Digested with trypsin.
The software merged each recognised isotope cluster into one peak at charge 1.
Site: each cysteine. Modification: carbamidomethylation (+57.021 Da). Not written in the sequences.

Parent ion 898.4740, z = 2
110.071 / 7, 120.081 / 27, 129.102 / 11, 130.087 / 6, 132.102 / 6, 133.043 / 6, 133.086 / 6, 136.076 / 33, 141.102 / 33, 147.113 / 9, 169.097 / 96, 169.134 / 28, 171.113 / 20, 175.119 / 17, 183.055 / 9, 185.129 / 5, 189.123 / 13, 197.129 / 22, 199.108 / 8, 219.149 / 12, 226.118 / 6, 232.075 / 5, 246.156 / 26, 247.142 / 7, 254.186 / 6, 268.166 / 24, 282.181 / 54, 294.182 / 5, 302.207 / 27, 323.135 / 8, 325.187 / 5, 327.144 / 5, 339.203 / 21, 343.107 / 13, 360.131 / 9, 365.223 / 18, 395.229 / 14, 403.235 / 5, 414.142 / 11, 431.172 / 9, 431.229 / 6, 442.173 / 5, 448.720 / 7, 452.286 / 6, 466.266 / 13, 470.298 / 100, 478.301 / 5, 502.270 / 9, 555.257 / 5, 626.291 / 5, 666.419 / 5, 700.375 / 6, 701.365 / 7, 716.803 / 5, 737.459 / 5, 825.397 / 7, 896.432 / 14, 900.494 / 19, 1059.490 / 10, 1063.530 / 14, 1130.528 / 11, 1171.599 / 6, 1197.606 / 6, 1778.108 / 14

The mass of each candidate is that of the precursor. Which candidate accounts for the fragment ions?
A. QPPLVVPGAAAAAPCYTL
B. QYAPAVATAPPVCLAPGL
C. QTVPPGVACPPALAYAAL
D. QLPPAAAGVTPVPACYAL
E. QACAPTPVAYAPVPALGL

The answer is QACAPTPVAYAPVPALGL, option E. The counts of b and y ions that match are 2 for A, 4 for B, 1 for C, 2 for D and 12 for E.

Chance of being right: 98%
Identified fragments:
y(1)	132.10
y(2)	189.12
y(3)	302.21
y(5)	470.30
y(7)	666.42
y(8)	737.46
b(3)	360.13
b(4)	431.17
b(8)	825.40
b(9)	896.43
b(10)	1059.49
b(11)	1130.53
y(2)-H2O	171.11
b(3)-NH3	343.11
b(4)-NH3	414.14
int PVA	268.17
int PAL	282.18
int PVP	294.18
int PALG	339.20
int PTPV	395.23
int PVAY	431.23
int PTPVA	466.27
int PVPAL	478.30
int PVAYA	502.27
Imm-C(cam)	133.04
Imm-Y	136.08